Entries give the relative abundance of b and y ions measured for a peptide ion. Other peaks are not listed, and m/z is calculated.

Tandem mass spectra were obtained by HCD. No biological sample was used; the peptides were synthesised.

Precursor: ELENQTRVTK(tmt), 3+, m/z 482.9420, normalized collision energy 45
243.134:0.07 <b2+>
366.750:0.09 <y4++>
376.276:1.00 <y1+>
417.274:0.13 <y5++>
477.323:0.77 <y2+>
481.303:0.13 <y6++>
538.325:0.21 <y7++>
576.392:0.45 <y3+>
602.846:0.20 <y8++>
659.388:0.05 <y9++>

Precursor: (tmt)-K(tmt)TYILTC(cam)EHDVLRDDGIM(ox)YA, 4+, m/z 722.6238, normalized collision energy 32
253.118:0.53 <y2+>
400.154:0.13 <y3+>
426.273:0.06 <b3++>
482.815:0.13 <b4++>
535.634:0.09 <b9+++>
539.357:0.11 <b5++>
573.976:0.33 <b10+++>
589.881:0.11 <b6++>
606.999:0.09 <b11+++>
669.896:0.11 <b7++>
734.418:0.28 <b8++>
735.070:0.09 <b14+++>
773.412:0.29 <b15+++>
792.419:0.97 <b16+++>
830.114:1.00 <b17+++>
860.461:0.11 <b10++>
879.126:0.85 <b18+++>
1069.498:0.05 <y9+>
1168.567:0.08 <y10+>
1188.125:0.13 <b16++>
1244.667:0.06 <b17++>

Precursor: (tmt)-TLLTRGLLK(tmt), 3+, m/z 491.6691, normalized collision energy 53
331.218:1.00 <b1+>
376.276:0.63 <y1+>
407.771:0.05 <b5++>
436.282:0.03 <b6++>
444.302:0.87 <b2+>
489.360:0.30 <y2+>
492.824:0.01 <b7++>
515.353:0.02 <y7++>
557.386:0.30 <b3+>
602.444:0.04 <y3+>
658.434:0.11 <b4+>
659.465:0.14 <y4+>

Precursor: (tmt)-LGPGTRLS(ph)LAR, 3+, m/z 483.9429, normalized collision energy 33
175.119:1.00 <y1+>
246.156:0.21 <y2+>
343.254:0.21 <b1+>
359.240:0.49 <y3+>
400.276:0.46 <b2+>
406.253:0.88 <b6++>
462.795:0.22 <b7++>
526.238:0.05 <y4+>
546.294:0.05 <b8++>
554.350:0.81 <b4+>
638.355:0.16 <b10++>
655.398:0.12 <b5+>

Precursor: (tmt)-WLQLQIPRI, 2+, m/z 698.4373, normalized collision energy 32
385.256:0.48 <y3+>
416.250:0.85 <b1+>
498.340:0.17 <y4+>
529.334:0.38 <b2+>
626.398:0.19 <y5+>
632.890:0.52 <b8++>
657.392:0.60 <b3+>
739.482:0.24 <y6+>
770.476:0.35 <b4+>
867.541:0.62 <y7+>
898.535:1.00 <b5+>
980.625:0.82 <y8+>
1011.619:0.74 <b6+>

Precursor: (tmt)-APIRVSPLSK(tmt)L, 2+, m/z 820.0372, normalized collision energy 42
301.207:1.00 <b1+>
398.260:0.13 <b2+>
489.360:0.20 <y2+>
511.344:0.15 <b3+>
564.869:0.04 <y8++>
576.392:0.34 <y3+>
667.445:0.23 <b4+>
669.937:0.19 <y10++>
689.476:0.04 <y4+>
754.490:0.18 <b10++>
766.514:0.04 <b5+>
786.529:0.52 <y5+>
853.546:0.09 <b6+>
873.561:0.31 <y6+>
972.629:0.16 <y7+>
1063.682:0.04 <b8+>
1150.715:0.08 <b9+>
1338.867:0.15 <y10+>

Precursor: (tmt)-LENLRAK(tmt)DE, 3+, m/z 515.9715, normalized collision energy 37
148.060:0.06 <y1+>
263.087:0.06 <y2+>
343.254:0.28 <b1+>
428.266:0.22 <b5++>
472.297:0.64 <b2+>
480.787:0.10 <y6++>
537.809:0.34 <y7++>
586.340:1.00 <b3+>
602.330:0.28 <y8++>
620.345:0.34 <y3+>
691.382:0.98 <y4+>
699.424:0.30 <b4+>
926.562:0.04 <b6+>

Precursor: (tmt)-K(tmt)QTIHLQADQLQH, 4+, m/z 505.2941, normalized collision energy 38
156.077:0.68 <y1+>
284.135:0.05 <y2+>
294.218:0.02 <b1++>
356.231:0.17 <b5+++>
358.247:0.06 <b2++>
393.925:0.04 <b6+++>
397.219:0.04 <y3+>
408.771:0.50 <b3++>
436.612:0.27 <b7+++>
460.291:0.11 <b8+++>
465.313:0.83 <b4++>
498.633:0.42 <b9+++>
525.278:0.02 <y4+>
533.842:1.00 <b5++>
541.319:0.13 <b10+++>
587.428:0.02 <b1+>
590.384:0.28 <b6++>
640.305:0.03 <y5+>
654.414:0.12 <b7++>
689.932:0.05 <b8++>
711.342:0.06 <y6+>
715.487:0.01 <b2+>
747.446:0.24 <b9++>
811.475:0.07 <b10++>
816.534:0.04 <b3+>
929.618:0.07 <b4+>
1066.677:0.01 <b5+>

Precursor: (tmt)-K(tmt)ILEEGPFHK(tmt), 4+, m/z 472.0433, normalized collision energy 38
257.171:0.39 <y2++>
294.218:0.05 <b1++>
330.705:0.03 <y3++>
350.760:0.09 <b2++>
376.276:0.60 <y1+>
379.232:0.03 <y4++>
407.302:0.16 <b3++>
407.742:0.09 <y5++>
471.823:0.35 <b4++>
513.335:0.39 <y2+>
536.344:0.35 <b5++>
564.855:1.00 <b6++>
587.428:0.02 <b1+>
613.381:0.11 <b7++>
660.403:0.09 <y3+>
686.916:0.07 <b8++>
757.456:0.01 <y4+>
814.477:0.01 <y5+>
942.639:0.01 <b4+>
1128.703:0.03 <b6+>

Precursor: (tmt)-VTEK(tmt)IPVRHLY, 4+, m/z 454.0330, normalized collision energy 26
182.081:0.15 <y1+>
295.165:0.05 <y2+>
329.239:0.02 <b1+>
392.727:0.14 <y6++>
430.286:0.05 <b2+>
458.797:1.00 <b4++>
461.303:0.11 <b8+++>
506.989:0.53 <b9+++>
515.339:0.26 <b5++>
544.684:0.43 <b10+++>
559.329:0.04 <b3+>
588.325:0.04 <y4+>
687.394:0.05 <y5+>
691.450:0.08 <b8++>
759.980:0.03 <b9++>
784.446:0.60 <y6+>

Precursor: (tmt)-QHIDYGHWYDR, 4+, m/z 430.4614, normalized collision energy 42
175.119:0.75 <y1+>
248.147:0.18 <b2++>
290.146:0.16 <y2+>
304.690:0.04 <b3++>
358.229:1.00 <b1+>
362.203:0.46 <b4++>
388.677:0.10 <y5++>
417.188:0.03 <y6++>
443.735:0.01 <b5++>
453.209:0.44 <y3+>
472.245:0.04 <b6++>
495.288:0.58 <b2+>
498.720:0.01 <y7++>
608.372:0.04 <b3+>
639.289:0.35 <y4+>
723.399:0.12 <b4+>
776.347:0.03 <y5+>
833.369:0.05 <y6+>
886.462:0.02 <b5+>
943.484:0.03 <b6+>